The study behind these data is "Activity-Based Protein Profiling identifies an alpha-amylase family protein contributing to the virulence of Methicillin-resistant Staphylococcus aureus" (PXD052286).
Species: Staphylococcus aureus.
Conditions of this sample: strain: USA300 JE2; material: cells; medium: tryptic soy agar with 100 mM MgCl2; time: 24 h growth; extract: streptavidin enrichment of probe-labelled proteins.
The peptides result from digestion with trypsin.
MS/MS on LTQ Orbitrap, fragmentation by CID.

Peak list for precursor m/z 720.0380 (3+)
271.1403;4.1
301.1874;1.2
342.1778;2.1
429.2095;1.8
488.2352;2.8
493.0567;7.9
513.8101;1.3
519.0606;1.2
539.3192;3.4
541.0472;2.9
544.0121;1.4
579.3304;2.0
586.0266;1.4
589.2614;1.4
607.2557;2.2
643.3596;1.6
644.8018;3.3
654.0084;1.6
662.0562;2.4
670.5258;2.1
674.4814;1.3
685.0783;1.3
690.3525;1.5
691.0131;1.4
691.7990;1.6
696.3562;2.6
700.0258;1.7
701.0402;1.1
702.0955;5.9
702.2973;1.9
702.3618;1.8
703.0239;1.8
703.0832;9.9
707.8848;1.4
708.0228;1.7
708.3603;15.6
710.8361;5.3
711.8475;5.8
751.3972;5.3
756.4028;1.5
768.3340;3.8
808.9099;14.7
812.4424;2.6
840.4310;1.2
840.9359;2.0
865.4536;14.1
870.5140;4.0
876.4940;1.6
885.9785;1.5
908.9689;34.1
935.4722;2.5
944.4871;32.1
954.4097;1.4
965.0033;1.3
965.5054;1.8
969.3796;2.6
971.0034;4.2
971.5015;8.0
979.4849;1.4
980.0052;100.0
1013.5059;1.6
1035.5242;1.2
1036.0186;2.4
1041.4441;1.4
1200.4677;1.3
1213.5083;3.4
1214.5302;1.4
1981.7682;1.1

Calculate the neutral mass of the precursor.
Using (m/z − 1.00728) × 3, the mass is 2157.092 Da.

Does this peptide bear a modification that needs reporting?
No, there is none to report.

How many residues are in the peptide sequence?
Number of residues: 20.

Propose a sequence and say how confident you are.
AQAASLDSEQMRPLVVMSPK (almost certain, 99%)

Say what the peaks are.
870.5140: y8
513.8101: y9++
579.3304: y10++
643.3596: y11++
707.8848: y12++
751.3972: y13++
808.9099: y14++
865.4536: y15++
908.9689: y16++
944.4871: y17++
980.0052: y18++
696.3562: y19+++
271.1403: b3
342.1778: b4
429.2095: b5
644.8018: b12++
971.0034: y18-H2O++
971.5015: y18-NH3++
1035.5242: y19-NH3++
840.4310: b16-NH3++
840.9359: b16-NH3++ iso1
1036.0186: y19-NH3++ iso1